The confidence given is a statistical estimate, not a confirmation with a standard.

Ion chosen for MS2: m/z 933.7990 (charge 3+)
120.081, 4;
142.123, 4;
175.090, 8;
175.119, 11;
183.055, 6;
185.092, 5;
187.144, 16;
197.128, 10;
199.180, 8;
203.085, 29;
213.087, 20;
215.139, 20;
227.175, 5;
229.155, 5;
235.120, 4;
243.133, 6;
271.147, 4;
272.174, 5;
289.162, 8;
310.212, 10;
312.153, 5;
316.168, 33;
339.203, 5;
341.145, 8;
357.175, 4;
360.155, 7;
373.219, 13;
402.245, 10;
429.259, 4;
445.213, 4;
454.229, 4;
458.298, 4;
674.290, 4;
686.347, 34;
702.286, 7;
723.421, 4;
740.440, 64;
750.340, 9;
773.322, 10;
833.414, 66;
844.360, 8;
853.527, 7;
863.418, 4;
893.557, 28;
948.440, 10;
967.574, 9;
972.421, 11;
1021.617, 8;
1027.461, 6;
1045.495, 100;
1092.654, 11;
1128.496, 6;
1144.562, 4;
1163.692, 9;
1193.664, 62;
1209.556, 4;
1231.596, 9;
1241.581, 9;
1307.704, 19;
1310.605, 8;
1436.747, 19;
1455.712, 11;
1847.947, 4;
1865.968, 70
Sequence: ITITNYPHEGSLEISVPDFPSEPTR
ID confidence: good, 90%
Molecular formula: C125H191N31O42; Theoretical neutral mass: 2798.3763 Da; Error: -0.4 ppm; Matched intensity: 36%; Bond coverage: 10 of 24; Protein match: Glutaminyl-tRNA synthetase (Q8ISR6); Organism: Spodoptera frugiperda; Residues the ladder does not order: I1-T2, I3-E13, P20-E22, P23-T24
Peak assignments: {"y1+": 175.12, "y3+": 373.22, "y6+": 686.35, "y7+": 833.41, "y8+": 948.44, "y9+": 1045.50, "y10+": 1144.56, "y11+": 1231.60, "b2+": 215.14, "b13+": 1455.71, "b2-H2O+": 197.13, "b3-H2O+": 310.21, "a2+": 187.14, "internal-VPD": 312.15, "internal-PDF": 360.16, "imm F": 120.08}

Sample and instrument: The study covers Spodoptera frugiperda and Trichoplusia ni. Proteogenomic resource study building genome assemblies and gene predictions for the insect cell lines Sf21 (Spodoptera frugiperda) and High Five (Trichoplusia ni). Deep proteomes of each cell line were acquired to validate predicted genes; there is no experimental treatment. The sample: strain: Sf21; material: cells; extract: tryptic peptides, high pH reversed-phase prefractionated; method: MaxQuant Andromeda peak list, HCD FTMS. The proteins underwent trypsin digestion. Charge deconvolution was applied to those fragments whose charge was readable.